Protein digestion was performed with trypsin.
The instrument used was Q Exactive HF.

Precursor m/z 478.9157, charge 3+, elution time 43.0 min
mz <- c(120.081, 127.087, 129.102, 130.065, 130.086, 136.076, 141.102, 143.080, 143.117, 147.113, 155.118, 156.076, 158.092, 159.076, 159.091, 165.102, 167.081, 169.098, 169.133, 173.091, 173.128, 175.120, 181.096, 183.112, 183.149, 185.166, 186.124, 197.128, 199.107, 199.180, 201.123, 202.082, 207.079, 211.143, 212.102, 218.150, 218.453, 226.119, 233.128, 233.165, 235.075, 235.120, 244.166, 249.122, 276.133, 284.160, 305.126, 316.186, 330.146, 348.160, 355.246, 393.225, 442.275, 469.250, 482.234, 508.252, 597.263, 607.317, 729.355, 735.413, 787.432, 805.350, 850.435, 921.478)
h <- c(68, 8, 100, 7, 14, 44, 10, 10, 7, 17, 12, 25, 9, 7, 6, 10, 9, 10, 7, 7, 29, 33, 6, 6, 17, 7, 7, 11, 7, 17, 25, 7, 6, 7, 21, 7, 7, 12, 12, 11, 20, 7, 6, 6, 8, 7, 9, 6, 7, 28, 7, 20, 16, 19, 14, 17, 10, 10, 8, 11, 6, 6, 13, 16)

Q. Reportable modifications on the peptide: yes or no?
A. No reportable modification.

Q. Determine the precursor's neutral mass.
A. Applying (m/z − 1.00728) × 3 yields 1433.725 Da.

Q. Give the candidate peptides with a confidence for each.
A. VNGGSVADKVDFAR
Match confidence: 0.99

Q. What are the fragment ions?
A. 175.120 y1 | 393.225 y3 | 508.252 y4 | 607.317 y5 | 735.413 y6 | 850.435 y7 | 921.478 y8 | 158.092 y1-NH3 | 186.124 a2 | 202.082 int GGS | 120.081 F immonium

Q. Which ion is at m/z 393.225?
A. m/z 393.225 represents y3, namely the last 3 residues (FAR), charge 1+.